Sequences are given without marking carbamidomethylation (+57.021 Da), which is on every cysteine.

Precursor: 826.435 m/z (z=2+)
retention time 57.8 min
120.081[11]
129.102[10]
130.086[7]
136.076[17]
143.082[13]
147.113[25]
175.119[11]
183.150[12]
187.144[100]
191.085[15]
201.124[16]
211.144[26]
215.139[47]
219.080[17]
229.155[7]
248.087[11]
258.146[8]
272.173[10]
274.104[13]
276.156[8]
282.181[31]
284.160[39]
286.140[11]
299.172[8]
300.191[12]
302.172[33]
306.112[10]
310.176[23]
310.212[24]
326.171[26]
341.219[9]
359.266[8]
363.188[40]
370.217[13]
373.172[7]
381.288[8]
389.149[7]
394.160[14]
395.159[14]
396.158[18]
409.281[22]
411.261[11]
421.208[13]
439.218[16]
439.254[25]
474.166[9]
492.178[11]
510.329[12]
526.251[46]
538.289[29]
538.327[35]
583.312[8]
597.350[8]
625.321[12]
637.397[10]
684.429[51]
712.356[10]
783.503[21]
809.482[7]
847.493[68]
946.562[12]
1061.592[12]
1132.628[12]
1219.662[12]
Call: TLSMSADVPLVVEYK (prob. 99%)
Theoretical neutral mass: 1650.8539 Da; Explained intensity: 49%; Protein match: Proliferating cell nuclear antigen (PCNA, P12004); Position in protein: 226-240; Species: Homo sapiens; Neutral mass: 1650.855 Da
Peak annotations:
y1-H2O+: 129.102
y1-NH3+: 130.086
immonium Y: 136.076
y1+: 147.113
a2+: 187.144
b2+: 215.139
int(SAD): 274.104
b3-H2O+: 284.160
int(ADV): 286.140
b3+: 302.172
int(SMS): 306.112
y2+: 310.176
int(VPL): 310.212
int(SADV): 373.172
int(VPLV): 409.281
y3-H2O+: 421.208
y3+: 439.218
y4+: 538.289
int(PLVVE): 538.327
y7+: 847.493
y8+: 946.562
y9+: 1061.592
y10+: 1132.628
y11+: 1219.662

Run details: Source organism: Homo sapiens. Experimental condition: clinical group: histologically normal; time: adult; material: monocytes; extract: basic reversed-phase peptide fractionation; method: basic reversed-phase fractionation, LTQ Orbitrap Elite; fraction: 26. Fragmentation was done with HCD.